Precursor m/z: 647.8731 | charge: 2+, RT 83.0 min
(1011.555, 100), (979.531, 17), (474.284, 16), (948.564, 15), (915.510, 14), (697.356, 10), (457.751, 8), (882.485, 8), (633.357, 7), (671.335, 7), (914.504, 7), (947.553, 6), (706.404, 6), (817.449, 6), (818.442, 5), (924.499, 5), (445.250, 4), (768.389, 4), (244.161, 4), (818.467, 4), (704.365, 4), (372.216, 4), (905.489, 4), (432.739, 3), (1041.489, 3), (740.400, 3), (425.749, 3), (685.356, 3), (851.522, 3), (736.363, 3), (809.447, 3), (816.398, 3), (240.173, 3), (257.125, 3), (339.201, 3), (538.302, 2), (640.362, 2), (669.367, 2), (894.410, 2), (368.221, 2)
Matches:
1. GILPPILM[Oxidation]EAPK: 0.99
Modifications: oxidation on M8
Monoisotopic mass: 1293.7366 Da
Precursor mass error: -3.9 ppm
Bonds covered: 4 of 11
From protein: Probable mitochondrial 2-oxodicarboxylate carrier (SPAC328.09, Q9P3T7)
Location: 67-78
Organism: Schizosaccharomyces pombe
Measured neutral mass: 1293.732 Da
Peak labels: 457.751 -> y8(2+), 697.356 -> PPILM[Oxidation]E internal, 704.365 -> y6, 817.449 -> y7, 914.504 -> y8, 947.553 -> y9-CH4SO, 1011.555 -> y9

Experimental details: The sample originates from Schizosaccharomyces pombe 927. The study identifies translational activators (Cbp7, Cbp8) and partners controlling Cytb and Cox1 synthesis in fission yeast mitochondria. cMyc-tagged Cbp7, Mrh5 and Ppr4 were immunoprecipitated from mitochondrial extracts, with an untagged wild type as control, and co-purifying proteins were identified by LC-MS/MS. Experimental condition: material: mitochondria; extract: anti-cMyc immunoprecipitate. Enzyme: trypsin. Acquisition instrument: timsTOF Pro.